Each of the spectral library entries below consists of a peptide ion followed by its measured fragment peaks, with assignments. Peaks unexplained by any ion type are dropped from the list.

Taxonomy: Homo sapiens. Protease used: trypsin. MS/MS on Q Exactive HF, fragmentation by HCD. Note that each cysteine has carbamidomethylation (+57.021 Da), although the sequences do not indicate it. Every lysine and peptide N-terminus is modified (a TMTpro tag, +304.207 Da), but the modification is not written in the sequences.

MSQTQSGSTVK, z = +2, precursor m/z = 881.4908
305.215 ... 362 = whole tag
408.261 ... 239 = a1
436.255 ... 621 = b1
451.321 ... 999 = y1
523.287 ... 292 = b2
550.389 ... 282 = y2
623.352 ... 162 = a3
633.336 ... 76 = b3-H2O
651.346 ... 278 = b3
651.438 ... 268 = y3
724.396 ... 50 = a4
738.469 ... 130 = y4
752.392 ... 174 = b4
795.491 ... 240 = y5
862.445 ... 73 = b5-H2O
967.483 ... 138 = b6
992.567 ... 70 = y7-H2O
993.559 ... 84 = y7-NH3
1010.579 ... 103 = y7
1024.506 ... 114 = b7
1093.519 ... 58 = b8-H2O
1194.575 ... 209 = b9-H2O
1212.583 ... 107 = b9
1293.645 ... 69 = b10-H2O
1311.660 ... 68 = b10
1326.719 ... 122 = y10
Probability: 99%

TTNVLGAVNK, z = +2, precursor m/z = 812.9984
305.215 ... 513 = whole tag
378.267 ... 106 = a1
406.263 ... 435 = b1
451.321 ... 589 = y1
507.310 ... 193 = b2
548.337 ... 47 = y2-NH3
565.364 ... 717 = y2
593.359 ... 66 = a3
603.344 ... 63 = b3-H2O
621.354 ... 802 = b3
664.432 ... 395 = y3
692.428 ... 395 = a4
720.422 ... 999 = b4
735.469 ... 203 = y4
775.470 ... 51 = y5-NH3
792.492 ... 754 = y5
804.487 ... 115 = p-NH3++
805.516 ... 62 = a5
833.507 ... 648 = b5
890.530 ... 425 = b6
905.576 ... 535 = y6
933.573 ... 86 = a7
961.566 ... 576 = b7
1004.644 ... 93 = y7
1032.646 ... 40 = a8
1060.634 ... 378 = b8
1118.686 ... 110 = y8
1174.678 ... 156 = b9
1219.737 ... 120 = y9
Probability: 99%